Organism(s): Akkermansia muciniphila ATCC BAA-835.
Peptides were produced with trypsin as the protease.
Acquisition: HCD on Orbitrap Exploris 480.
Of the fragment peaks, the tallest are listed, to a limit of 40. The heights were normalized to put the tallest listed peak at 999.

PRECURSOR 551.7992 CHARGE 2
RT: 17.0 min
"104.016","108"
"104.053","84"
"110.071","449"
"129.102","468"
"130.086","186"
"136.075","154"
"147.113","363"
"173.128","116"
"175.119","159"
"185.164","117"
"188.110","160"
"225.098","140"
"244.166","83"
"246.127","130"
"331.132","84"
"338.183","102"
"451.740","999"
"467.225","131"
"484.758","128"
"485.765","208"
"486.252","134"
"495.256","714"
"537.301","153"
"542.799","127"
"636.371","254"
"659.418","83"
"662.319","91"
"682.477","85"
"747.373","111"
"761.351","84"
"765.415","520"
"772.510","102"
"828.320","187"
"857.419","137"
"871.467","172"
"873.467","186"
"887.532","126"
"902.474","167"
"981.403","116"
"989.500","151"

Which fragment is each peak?
147.113 → y1 +K
537.301 → y5
636.371 → y6 +V
765.415 → y7 +E
902.474 → y8 +H
451.740 → y8 2+
989.500 → y9 +S
495.256 → y9 2+
338.183 → b3 +ISH
467.225 → b4 +E
857.419 → b8
129.102 → y1-H2O
130.086 → y1-NH3
486.252 → y9-H2O 2+
173.128 → a2
225.098 → SH internal
110.071 → imm. H

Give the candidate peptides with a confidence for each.
ISHEVSFGVK (0.99)

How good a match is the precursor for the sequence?
m/z (calc) = 551.7982; error = +1.8 ppm.